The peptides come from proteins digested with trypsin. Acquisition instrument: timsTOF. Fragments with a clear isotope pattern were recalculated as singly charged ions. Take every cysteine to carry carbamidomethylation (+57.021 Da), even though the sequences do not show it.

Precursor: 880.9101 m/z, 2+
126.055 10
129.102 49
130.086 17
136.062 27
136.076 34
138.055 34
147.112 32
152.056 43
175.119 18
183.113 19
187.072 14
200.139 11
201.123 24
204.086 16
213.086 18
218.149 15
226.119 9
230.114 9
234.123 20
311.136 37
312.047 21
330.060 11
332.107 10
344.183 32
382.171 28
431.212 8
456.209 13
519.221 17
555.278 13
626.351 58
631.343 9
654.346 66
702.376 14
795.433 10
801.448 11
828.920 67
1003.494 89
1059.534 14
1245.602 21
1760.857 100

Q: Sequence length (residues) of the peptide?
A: Length: 17 residues.

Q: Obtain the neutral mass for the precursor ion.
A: The value is 1759.806 Da, the product of (m/z − 1.00728) and 2.

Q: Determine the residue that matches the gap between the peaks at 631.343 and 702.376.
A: Here the gap is 71.033, a match for alanine (A) with its residue mass of 71.037.

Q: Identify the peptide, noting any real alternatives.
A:
  LSEDAGEEEVAVQEGAK, 99%

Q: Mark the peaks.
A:
- y1, 147.112
- y2, 218.149
- y6, 631.343
- y7, 702.376
- y8, 801.448
- y10, 1059.534
- y12, 1245.602
- b2, 201.123
- y1-H2O, 129.102
- y1-NH3, 130.086
- y2-H2O, 200.139
- b2-H2O, 183.113

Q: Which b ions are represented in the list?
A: b2.

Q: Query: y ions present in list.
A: y1, y2, y6, y7, y8, y10 and y12.